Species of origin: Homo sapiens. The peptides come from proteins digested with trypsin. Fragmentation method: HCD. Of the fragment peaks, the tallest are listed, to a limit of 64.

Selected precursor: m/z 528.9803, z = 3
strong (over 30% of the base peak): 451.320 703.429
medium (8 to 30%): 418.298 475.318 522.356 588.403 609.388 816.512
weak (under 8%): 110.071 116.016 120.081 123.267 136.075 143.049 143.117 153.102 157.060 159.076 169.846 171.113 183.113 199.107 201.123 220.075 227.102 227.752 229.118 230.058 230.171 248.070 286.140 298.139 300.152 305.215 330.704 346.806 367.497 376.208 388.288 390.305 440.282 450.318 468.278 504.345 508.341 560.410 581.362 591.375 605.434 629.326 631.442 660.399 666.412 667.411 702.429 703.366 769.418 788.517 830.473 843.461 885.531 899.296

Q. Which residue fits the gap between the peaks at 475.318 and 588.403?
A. Difference 113.085, in line with leucine or isoleucine (L/I) (residue mass 113.084).

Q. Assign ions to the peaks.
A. y1 (451.320) | y2 (522.356) | y3 (609.388) | y4 (769.418) | b1 (418.298) | b2 (475.318) | b3 (588.403) | b4 (703.429) | b5 (816.512) | y2-H2O (504.345) | y3-H2O (591.375) | y4-H2O++ (376.208) | a1 (390.305) | a3 (560.410) | a5 (788.517) | internal GL-CO (143.117) | internal SA (159.076) | internal GL (171.113) | internal LD-CO (201.123) | internal C(cam)S-CO (220.075) | internal LD (229.118) | internal C(cam)S-H2O (230.058) | internal C(cam)S (248.070) | internal GLD (286.140) | tag ion (305.215)

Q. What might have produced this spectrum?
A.
1. (tmtpro)-LGLDIC(cam)SAK(tmtpro) 0.99

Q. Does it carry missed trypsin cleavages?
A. Zero.

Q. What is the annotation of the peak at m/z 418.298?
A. The signal at m/z 418.298 is annotated b1: the first residue (L), charge 1+.

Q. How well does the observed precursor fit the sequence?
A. From the calculated m/z, 528.9807, an error of -0.7 ppm follows.

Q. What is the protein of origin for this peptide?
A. Trans-3-hydroxy-L-proline dehydratase (L3HYPDH, Q96EM0), residues 200 to 208.